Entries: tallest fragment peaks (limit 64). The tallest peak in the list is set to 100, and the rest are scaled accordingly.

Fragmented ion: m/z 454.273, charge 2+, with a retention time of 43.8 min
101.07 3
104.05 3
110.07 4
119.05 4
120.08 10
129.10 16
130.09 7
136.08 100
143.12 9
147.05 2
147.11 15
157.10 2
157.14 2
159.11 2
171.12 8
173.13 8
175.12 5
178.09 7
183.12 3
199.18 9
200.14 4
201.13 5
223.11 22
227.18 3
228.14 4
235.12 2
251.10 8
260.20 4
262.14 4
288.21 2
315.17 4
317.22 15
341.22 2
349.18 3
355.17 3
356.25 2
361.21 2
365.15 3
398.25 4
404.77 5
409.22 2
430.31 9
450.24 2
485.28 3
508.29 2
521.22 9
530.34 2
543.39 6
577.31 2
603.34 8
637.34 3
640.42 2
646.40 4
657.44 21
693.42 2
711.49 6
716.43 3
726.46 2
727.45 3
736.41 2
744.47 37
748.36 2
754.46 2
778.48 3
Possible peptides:
1. YSNLIGIK (99%)
Mods: none; Monoisotopic mass: 906.5175 Da; Matched intensity: 69%; Bond coverage: 7 of 7; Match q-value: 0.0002; Protein match: Glycoside hydrolase family 73 protein (RAK27_02115, A0AAW9K0Z7); Residues: 160-167; Order not shown by the fragments: none
Identified fragments:
136.08: imm(Y)
744.47: y7
223.11: a2
657.44: y6
129.10: y1-H2O
317.22: y3
147.11: y1
143.12: int IG-CO
430.31: y4
199.18: int LI-CO
171.12: int IG
251.10: b2
130.09: y1-NH3
543.39: y5
228.14: int NL
398.25: int NLIG
315.17: int SNL
200.14: int NL-CO
260.20: y2
365.15: b3
727.45: y7-NH3
227.18: int LI
640.42: y6-NH3
726.46: y7-H2O
341.22: int NLI

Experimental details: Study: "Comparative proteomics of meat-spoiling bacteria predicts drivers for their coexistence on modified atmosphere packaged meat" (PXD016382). The sample: material: bacterial cells; medium: meat simulation medium; time: exponential growth phase. The protein sample was treated with trypsin for digestion. The instrument was Q Exactive HF-X, and the fragmentation method was HCD.